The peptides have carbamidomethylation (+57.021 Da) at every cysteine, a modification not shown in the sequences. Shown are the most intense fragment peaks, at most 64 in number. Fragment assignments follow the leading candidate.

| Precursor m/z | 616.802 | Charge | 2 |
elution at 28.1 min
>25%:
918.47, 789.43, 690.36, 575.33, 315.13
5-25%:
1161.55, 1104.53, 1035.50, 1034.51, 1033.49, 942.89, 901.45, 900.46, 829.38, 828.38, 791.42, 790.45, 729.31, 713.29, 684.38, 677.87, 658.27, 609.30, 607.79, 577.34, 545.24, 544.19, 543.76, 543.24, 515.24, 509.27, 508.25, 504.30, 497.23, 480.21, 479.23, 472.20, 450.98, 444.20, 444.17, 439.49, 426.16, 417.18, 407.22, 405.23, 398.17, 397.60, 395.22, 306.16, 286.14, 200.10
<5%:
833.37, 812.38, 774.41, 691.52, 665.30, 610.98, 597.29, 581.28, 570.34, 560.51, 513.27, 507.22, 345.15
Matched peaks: 306.16 = y2 +MR, 405.23 = y3 +V, 504.30 = y4 +V, 575.33 = y5 +A, 690.36 = y6 +D, 789.43 = y7 +V, 395.22 = y7^2, 918.47 = y8 +E, 1033.49 = y9 +D, 1104.53 = y10 +A, 1161.55 = y11 +G, 581.28 = y11^2, 200.10 = b3 +AGA, 315.13 = b4 +D, 444.17 = b5 +E, 543.24 = b6 +V, 658.27 = b7 +D, 729.31 = b8 +A, 828.38 = b9 +V, 900.46 = y8-18, 901.45 = y8-17, 508.25 = y9-18^2, 543.76 = y10-18^2, 426.16 = b5-18, 607.79 = parent-18^2, 286.14 = internal VDA, 829.38 = b9 iso1
Plausible peptides: {"AGADEVDAVVMR": "99%"}
Modified residues: none | Calculated mass: 1231.5867 Da | Explained intensity: 63% | Cleavages seen: 10 of 11 | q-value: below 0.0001 | Protein: PmbA (pmbA, Q579N4)

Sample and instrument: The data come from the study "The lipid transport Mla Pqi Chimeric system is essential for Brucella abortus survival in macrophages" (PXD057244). Taxon: Brucella abortus. Conditions of this sample: material: cell lysate; extract: Strep-tag affinity pull-down of MpcA (MagStrep XT beads). Proteins were digested with trypsin. Instrument used: timsTOF Pro.